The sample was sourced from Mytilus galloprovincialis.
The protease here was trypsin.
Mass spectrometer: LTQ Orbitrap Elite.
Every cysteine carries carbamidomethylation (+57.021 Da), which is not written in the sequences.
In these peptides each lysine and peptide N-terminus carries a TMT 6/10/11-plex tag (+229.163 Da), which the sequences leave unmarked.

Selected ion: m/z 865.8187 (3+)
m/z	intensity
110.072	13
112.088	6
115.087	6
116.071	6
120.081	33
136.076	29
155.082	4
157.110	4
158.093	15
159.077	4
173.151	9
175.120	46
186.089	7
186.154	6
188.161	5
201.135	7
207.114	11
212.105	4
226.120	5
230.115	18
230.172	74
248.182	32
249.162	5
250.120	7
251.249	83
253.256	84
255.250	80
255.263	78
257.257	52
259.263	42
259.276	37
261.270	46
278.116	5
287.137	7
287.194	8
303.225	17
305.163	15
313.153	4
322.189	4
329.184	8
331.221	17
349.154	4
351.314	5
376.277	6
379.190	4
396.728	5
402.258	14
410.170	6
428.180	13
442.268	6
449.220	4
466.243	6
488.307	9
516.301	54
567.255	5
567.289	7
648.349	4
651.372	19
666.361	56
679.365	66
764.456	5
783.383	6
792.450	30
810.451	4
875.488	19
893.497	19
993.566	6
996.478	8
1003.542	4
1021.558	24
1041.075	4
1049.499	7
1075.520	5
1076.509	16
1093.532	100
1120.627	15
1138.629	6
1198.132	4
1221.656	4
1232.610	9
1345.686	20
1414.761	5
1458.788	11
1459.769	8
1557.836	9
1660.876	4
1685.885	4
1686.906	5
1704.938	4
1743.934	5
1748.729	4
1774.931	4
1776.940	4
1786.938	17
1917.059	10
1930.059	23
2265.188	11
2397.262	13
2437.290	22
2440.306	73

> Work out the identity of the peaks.
175.120: y1 +R; 322.189: y2 +F; 466.243: y4 +GS; 567.289: y5 +T; 666.361: y6 +V; 996.478: y10; 1093.532: y11 +P; 1917.059: y18; 331.221: b1 +T; 402.258: b2 +A; 516.301: b3 +N; 679.365: b4 +Y; 792.450: b5 +I; 893.497: b6 +T; 1021.558: b7 +Q; 1120.627: b8 +V; 1930.059: b16; 157.110: y1-H2O; 158.093: y1-NH3; 305.163: y2-NH3; 449.220: y4-NH3; 648.349: y6-H2O; 1075.520: y11-H2O; 1076.509: y11-NH3; 1232.610: y12-NH3; 1345.686: y13-NH3; 1458.788: y14-NH3; 1557.836: y15-NH3; 875.488: b6-H2O; 1003.542: b7-H2O; 303.225: a1; 488.307: a3; 651.372: a4; 764.456: a5; 993.566: a7; 155.082: int PG; 159.077: int AS; 186.089: int AN; 212.105: int TQ-H2O; 226.120: int PGA; 230.115: int TQ; 250.120: int NY-CO; 278.116: int NY; 313.153: int PGAS; 329.184: int TQV; 349.154: int ANY; 428.180: int PGASD; 442.268: int ITQV; 112.088: R-NH3 immonium; 120.081: F immonium; 136.076: Y immonium; 230.172: intact tag

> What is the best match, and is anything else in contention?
{"TANYITQVLLRPGASDVTGSFR": "fairly high, 90%"}

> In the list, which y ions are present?
y1, y2, y4, y5, y6, y10, y11 and y18.

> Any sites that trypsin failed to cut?
None.

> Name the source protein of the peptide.
Dolichol-phosphate mannosyltransferase subunit 1 (MGAL_10B036220, A0A8B6EMA4), residues 148 to 169.

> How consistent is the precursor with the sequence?
+12.4 ppm, based on a calculated m/z of 865.8079.